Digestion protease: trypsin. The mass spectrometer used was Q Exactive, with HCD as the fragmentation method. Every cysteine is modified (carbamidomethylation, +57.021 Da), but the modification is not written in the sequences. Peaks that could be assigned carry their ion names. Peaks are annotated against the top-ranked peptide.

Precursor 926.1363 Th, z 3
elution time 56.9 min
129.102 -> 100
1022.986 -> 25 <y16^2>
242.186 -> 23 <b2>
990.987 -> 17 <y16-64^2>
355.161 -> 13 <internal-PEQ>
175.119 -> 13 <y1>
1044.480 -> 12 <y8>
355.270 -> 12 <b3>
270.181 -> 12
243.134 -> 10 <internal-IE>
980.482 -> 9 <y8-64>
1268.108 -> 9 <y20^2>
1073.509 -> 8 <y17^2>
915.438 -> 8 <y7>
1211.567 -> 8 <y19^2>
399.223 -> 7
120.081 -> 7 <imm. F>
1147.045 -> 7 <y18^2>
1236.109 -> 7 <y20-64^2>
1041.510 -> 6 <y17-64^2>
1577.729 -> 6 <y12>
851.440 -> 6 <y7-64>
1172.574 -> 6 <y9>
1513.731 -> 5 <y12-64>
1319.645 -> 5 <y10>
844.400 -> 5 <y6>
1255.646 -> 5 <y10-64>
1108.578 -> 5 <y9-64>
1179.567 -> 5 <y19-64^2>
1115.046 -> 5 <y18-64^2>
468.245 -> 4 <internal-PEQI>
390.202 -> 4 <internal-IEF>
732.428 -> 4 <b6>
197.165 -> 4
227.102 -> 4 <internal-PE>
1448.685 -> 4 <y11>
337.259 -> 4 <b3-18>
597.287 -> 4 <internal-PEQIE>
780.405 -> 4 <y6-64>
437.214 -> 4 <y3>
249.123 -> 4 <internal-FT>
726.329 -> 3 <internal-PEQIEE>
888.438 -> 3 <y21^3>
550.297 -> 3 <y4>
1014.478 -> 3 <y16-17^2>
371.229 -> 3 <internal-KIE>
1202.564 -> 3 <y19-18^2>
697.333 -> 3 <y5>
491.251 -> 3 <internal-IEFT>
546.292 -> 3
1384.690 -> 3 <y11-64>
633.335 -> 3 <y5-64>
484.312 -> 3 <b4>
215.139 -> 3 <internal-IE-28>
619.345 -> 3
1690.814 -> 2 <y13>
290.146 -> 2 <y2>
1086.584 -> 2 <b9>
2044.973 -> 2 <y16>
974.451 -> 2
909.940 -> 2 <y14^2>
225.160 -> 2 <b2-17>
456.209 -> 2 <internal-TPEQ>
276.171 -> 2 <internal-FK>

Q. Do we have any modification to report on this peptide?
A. Yes; oxidation on M18.

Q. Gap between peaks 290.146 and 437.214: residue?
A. The separation is 147.068, consistent with phenylalanine (F) at residue mass 147.068.

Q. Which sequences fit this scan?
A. IKIEFTPEQIEEFKEAFM[+15.9949]LFDR
How sure: 0.99